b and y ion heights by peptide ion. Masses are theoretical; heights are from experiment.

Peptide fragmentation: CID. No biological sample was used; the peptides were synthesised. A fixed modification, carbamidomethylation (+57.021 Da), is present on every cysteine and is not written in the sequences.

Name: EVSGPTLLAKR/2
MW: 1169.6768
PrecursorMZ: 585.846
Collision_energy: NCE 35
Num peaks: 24
175.119 130 y1
229.118 60 b2
303.214 120 y2
316.150 50 b3
351.237 30 y6++
373.172 10 b4
374.251 190 y3
399.763 180 y7++
428.274 260 y8++
470.225 50 b5
471.790 999 y9++
487.335 500 y4
498.790 30 b10++
521.324 340 y10++
571.272 70 b6
600.419 120 y5
684.356 120 b7
701.467 70 y6
797.440 30 b8
798.520 270 y7
855.541 220 y8
868.477 30 b9
942.573 470 y9
996.572 60 b10

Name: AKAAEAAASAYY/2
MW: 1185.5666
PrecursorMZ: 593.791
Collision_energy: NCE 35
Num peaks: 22
182.081 138 y1
200.139 15 b2
342.214 46 b4
342.687 31 b8++
345.145 492 y2
416.182 46 y3
421.722 46 b10++
471.256 230 b5
503.214 815 y4
542.293 200 b6
558.272 15 y11++
574.251 230 y5
613.330 384 b7
645.288 92 y6
684.367 461 b8
716.325 123 y7
771.400 169 b9
842.437 753 b10
845.368 61 y8
916.405 31 y9
987.442 61 y10
1005.500 999 b11

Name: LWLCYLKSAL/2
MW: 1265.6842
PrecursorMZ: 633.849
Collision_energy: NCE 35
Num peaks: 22
203.139 50 y2
290.171 90 y3
300.171 709 b2
413.255 200 b3
418.266 470 y4
427.726 10 y7++
484.268 170 y8++
489.267 80 b7++
531.350 210 y5
532.784 360 b8++
568.302 679 b9++
573.285 140 b4
577.307 180 y9++
694.413 280 y6
736.349 250 b5
849.433 599 b6
854.444 559 y7
967.528 999 y8
977.528 240 b7
1064.560 160 b8
1135.597 350 b9
1153.607 40 y9

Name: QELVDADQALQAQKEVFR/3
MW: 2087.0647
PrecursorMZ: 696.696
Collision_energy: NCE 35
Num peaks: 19
258.108 10 b2
371.193 10 b3
421.256 20 y3
439.248 20 y7++
503.277 30 y8++
550.298 30 y4
559.819 20 y9++
595.338 30 y10++
659.367 120 y11++
678.393 90 y5
716.881 130 y12++
752.399 330 y13++
806.452 20 y6
809.913 999 y14++
859.447 290 y15++
877.489 20 y7
915.989 290 y16++
980.510 20 y17++
1005.548 20 y8

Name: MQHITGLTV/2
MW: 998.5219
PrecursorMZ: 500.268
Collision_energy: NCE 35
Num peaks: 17
219.134 440 y2
260.106 30 b2
370.719 80 y7++
389.239 30 y4
391.205 30 b7++
397.165 80 b3
434.748 40 y8++
441.729 999 b8++
490.287 90 y5
510.249 90 b4
603.371 30 y6
611.297 130 b5
668.318 50 b6
740.430 30 y7
781.403 759 b7
868.489 20 y8
882.450 190 b8

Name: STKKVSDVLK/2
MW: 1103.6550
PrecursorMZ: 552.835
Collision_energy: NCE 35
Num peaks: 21
189.087 20 b2
260.197 100 y2
317.182 60 b3
359.265 360 y3
373.706 20 b7++
394.747 40 y7++
423.240 40 b8++
445.277 120 b4
458.795 559 y8++
474.292 80 y4
479.782 80 b9++
509.319 180 y9++
544.345 999 b5
561.324 180 y5
631.377 40 b6
660.393 519 y6
746.404 380 b7
788.488 559 y7
845.473 140 b8
916.583 80 y8
958.557 480 b9

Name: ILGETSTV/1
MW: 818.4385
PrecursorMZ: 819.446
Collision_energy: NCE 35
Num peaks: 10
284.197 116 b3
306.166 23 y3
407.214 186 y4
413.239 372 b4
514.287 767 b5
536.256 70 y5
593.278 604 y6
601.319 581 b6
702.367 999 b7
706.362 116 y7

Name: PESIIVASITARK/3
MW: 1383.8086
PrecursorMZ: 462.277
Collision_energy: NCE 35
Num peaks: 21
227.103 50 b2
294.695 10 y5++
303.214 20 y2
314.135 20 b3
338.211 40 y6++
374.251 90 y3
423.264 20 y8++
427.219 30 b4
475.299 140 y4
479.806 30 y9++
536.348 20 y10++
540.303 60 b5
579.864 350 y11++
588.383 999 y5
619.859 30 b12++
639.371 50 b6
644.385 180 y12++
675.415 70 y6
710.408 20 b7
746.452 40 y7
797.440 10 b8

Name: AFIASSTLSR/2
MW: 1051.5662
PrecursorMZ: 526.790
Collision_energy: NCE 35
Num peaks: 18
175.119 30 y1
219.113 400 b2
262.151 240 y2
332.197 500 b3
375.235 210 y3
403.234 440 b4
417.738 360 y8++
476.283 170 y4
490.266 230 b5
491.272 50 y9++
563.315 330 y5
577.298 70 b6
650.347 779 y6
678.346 100 b7
721.384 999 y7
791.430 130 b8
834.468 709 y8
878.462 60 b9

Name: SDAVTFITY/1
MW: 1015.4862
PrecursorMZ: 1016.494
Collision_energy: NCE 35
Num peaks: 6
373.172 30 b4
474.219 100 b5
543.281 140 y4
621.288 330 b6
734.372 999 b7
835.420 759 b8

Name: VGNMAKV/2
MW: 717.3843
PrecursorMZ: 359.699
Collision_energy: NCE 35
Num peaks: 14
118.086 285 y1
157.097 519 b2
246.181 234 y2
271.140 208 b3
281.655 246 y5++
301.160 182 b6++
310.165 246 y6++
317.218 519 y3
402.181 117 b4
448.259 350 y4
473.218 350 b5
562.302 934 y5
601.313 571 b6
619.323 999 y6

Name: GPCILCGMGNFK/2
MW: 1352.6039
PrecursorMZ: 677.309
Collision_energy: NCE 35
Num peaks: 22
294.181 90 y2
315.112 230 b3
407.173 10 y7++
408.224 90 y3
428.196 190 b4
465.246 360 y4
520.257 10 y9++
541.280 350 b5
596.286 100 y5
600.272 140 y10++
648.799 290 y11++
653.308 519 y6
701.311 200 b6
758.332 60 b7
813.338 999 y7
889.373 270 b8
926.422 959 y8
946.394 80 b9
1039.506 360 y9
1060.437 90 b10
1199.537 100 y10
1207.506 80 b11

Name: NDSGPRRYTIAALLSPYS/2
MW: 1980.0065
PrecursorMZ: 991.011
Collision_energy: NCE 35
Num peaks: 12
366.166 20 y3
453.198 10 y4
708.373 20 b13++
764.915 30 b14++
804.449 10 y14++
808.431 40 b15++
832.960 40 y15++
856.958 10 b16++
876.476 999 y16++
934.524 30 y9
938.489 40 b17++
1354.737 10 y12

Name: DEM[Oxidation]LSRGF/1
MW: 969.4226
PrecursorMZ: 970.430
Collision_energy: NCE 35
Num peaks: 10
379.209 32 y3
392.112 32 b3
466.241 21 y4
505.196 11 b4
579.325 42 y5
592.228 21 b5
726.360 273 y6
748.329 231 b6
805.351 32 b7
855.403 999 y7